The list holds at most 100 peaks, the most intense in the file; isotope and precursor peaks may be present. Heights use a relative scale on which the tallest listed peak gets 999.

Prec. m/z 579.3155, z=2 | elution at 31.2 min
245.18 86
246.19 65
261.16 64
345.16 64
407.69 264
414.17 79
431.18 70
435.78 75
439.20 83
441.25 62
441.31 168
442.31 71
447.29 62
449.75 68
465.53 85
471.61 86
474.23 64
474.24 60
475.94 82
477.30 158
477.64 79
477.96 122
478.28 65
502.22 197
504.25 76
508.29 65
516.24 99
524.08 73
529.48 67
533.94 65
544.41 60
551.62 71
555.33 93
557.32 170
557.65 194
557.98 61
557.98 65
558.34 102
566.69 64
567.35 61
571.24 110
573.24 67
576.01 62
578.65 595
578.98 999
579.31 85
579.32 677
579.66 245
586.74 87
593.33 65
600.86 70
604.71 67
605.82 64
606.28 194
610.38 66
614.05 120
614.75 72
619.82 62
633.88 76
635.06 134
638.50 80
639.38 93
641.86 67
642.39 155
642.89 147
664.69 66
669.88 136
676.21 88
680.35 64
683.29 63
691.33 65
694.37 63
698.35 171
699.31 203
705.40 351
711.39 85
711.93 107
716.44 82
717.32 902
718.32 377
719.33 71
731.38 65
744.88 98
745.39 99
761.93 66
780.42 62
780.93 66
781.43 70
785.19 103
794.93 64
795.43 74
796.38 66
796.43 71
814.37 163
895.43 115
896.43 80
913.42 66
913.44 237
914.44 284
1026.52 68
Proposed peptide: SQQSASGAPVLL
Posterior probability: 0.99
Competing matches: none close
Elemental formula: C49H84N14O18 | Theoretical neutral mass: 1156.6088 Da | Explained intensity: 23% | Bonds covered: 6 of 11 | Species: Mus musculus | Measured neutral mass: 1156.616 Da | Order not shown by the fragments: S1-S4, S6-A8
Matched peaks: y2 = 245.18, y4 = 441.31, b4 = 431.18, b5 = 502.22, b8 = 717.32, b9 = 814.37, b10 = 913.44, b11 = 1026.52, b6-18 = 571.24, b8-18 = 699.31, b10-18 = 895.43, a5 = 474.23, precursor(2+) = 579.31, y4 isotope = 442.31, b8 isotope = 718.32, b10-18 isotope = 896.43

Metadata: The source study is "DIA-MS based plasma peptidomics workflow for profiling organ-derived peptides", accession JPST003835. The sample was taken from Mus musculus. The study builds a DIA-MS peptidomics workflow for mouse plasma, using organ-derived peptides to make empirical spectral libraries. Peptide extracts from plasma and eleven organs were acquired by DDA and DIA, used to build libraries, and then applied to plasma DIA data. Sample details: material: liver; extract: endogenous peptide extract. Was there a digestion step? No, the peptides were measured without protease treatment. Instrument of acquisition: timsTOF HT.